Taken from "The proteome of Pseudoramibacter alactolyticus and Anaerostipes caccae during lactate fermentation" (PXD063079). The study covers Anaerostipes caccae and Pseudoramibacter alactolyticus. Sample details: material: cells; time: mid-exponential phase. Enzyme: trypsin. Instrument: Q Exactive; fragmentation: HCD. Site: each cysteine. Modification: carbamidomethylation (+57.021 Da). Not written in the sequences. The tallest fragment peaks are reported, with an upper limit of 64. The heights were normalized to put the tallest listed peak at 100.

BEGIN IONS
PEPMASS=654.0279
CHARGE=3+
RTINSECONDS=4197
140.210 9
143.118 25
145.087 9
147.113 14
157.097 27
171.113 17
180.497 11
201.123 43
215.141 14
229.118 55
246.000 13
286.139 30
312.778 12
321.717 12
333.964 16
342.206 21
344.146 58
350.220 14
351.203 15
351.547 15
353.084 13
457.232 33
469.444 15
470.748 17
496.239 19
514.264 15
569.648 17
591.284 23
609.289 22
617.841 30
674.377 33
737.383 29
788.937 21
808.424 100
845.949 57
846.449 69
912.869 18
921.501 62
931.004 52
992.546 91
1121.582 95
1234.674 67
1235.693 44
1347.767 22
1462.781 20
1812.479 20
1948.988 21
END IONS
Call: VGIDLDLLEAIAKEEGFK (confident)
Monoisotopic mass: 1959.0565 Da | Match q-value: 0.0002 | Protein match: ABC transporter, substrate-binding protein, family 3 (ANACAC_00234, B0M9L5) | Location: 56-73 | Species: Anaerostipes caccae | Precursor neutral mass: 1959.062 Da
Assignments: 143.118 (int(GI-CO)), 147.113 (y_1), 157.097 (b_2), 171.113 (int(GI)), 201.123 (int(ID-CO)), 229.118 (int(ID)), 286.139 (int(GID)), 344.146 (int(DLD)), 351.203 (y_3), 457.232 (int(IDLD)), 591.284 (y_5-H2O), 609.289 (y_5), 617.841 (y_11^2), 674.377 (y_12^2), 737.383 (y_6), 808.424 (y_7), 845.949 (y_15^2), 846.449 (y_15^2 iso1), 921.501 (y_8), 931.004 (y_17^2), 992.546 (y_9), 1121.582 (y_10), 1234.674 (y_11), 1347.767 (y_12), 1462.781 (y_13)